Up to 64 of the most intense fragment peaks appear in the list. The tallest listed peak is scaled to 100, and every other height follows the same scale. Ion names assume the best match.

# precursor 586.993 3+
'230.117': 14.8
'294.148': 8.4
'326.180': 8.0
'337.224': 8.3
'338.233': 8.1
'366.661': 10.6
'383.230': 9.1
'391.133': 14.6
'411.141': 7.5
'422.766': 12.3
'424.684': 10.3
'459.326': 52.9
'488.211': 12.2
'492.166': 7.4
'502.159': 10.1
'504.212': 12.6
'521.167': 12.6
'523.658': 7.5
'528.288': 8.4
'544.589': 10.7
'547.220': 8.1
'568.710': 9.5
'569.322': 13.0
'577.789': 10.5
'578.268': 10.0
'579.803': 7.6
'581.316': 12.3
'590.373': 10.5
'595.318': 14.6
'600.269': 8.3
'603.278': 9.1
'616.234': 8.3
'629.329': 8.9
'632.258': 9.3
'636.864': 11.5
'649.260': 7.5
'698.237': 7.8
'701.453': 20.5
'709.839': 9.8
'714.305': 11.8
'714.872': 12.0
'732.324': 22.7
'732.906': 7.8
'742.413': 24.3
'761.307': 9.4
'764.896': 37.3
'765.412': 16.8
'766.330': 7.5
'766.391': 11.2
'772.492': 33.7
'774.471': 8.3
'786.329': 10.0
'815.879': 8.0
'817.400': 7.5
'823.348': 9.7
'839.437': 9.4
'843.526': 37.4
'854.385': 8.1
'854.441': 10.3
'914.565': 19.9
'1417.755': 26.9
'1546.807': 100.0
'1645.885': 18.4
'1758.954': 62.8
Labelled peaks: y14 (1546.807), precursor (1758.954), y4 (459.326), y8 (843.526), y14-18^2+ (764.896), y7 (772.492), y13 (1417.755), b6 (732.324), y6 (701.453), y9 (914.565), y15 (1645.885), internal-M(+15.99)NEL (504.212), precursor-17^3+ (581.316), b6-18 (714.305), b5 (603.278)
Assignment: LVEM(+15.99)NELAAALEALKK - firm
Modified residues: oxidation on M4 | Monoisotopic mass: 1757.9597 Da | Matched intensity: 49% | Cleavages seen: 10 of 15 | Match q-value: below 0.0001 | Source protein: Biopolymer transport protein ExbD/TolR (Amuc_1866, B2UN69) | Position in protein: 78-93 | Organism: Akkermansia muciniphila | Precursor neutral mass: 1757.957 Da

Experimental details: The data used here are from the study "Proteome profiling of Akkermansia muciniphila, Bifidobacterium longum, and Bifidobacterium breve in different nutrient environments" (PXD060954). The biological source of the sample is Akkermansia muciniphila ATCC BAA-835. Sample conditions: strain: ATCC BAA-835; treatment: monoculture; medium: BHI base medium; material: cell pellet; time: 24 h. Protease: trypsin. The instrument in this experiment was timsTOF Pro.